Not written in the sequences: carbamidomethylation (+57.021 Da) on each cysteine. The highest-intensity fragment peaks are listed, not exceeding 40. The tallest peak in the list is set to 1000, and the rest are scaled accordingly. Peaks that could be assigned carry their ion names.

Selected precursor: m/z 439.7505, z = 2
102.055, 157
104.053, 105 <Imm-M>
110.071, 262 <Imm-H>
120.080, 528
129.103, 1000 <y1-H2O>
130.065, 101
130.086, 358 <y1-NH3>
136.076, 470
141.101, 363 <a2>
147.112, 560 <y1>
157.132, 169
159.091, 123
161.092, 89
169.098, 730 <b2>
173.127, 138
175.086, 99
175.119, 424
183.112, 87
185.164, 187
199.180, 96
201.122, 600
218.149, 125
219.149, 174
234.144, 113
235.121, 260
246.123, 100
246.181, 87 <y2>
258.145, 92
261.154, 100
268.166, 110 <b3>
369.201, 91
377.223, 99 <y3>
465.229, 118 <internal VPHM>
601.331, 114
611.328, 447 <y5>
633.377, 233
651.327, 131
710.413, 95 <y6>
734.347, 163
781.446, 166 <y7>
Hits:
* PAVPHMVK | 0.99
Calculated mass: 877.4844 Da
Bond coverage: 6 of 7
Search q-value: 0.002
Precursor neutral mass: 877.486 Da
Cleavage: one end was not made by the enzyme

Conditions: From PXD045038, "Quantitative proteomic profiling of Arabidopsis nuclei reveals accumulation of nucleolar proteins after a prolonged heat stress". Derived from Arabidopsis thaliana. The study asks how heat stress changes the nuclear proteome of Arabidopsis seedlings. Nuclei were isolated from 15-day-old Col-0 seedlings at 22 °C, after 37 °C for 4 h or 24 h, and after 24 h recovery at 22 °C, with three biological replicates each, and analysed by label-free quantification. Percoll-gradient nuclei isolation from seedlings; nuclear proteins stacked in SDS-PAGE gel, in-gel trypsin digestion; nanoAcquity nanoLC coupled to Q Exactive Plus, data-dependent acquisition, label-free XIC quantification (Proline). Conditions of this sample: strain: Col-0; material: seedling nuclei; time: 15-day-old seedlings; medium: MS medium with 1% sucrose; extract: nuclear protein extract. Proteolytic enzyme: trypsin. MS/MS acquired on Q Exactive Plus.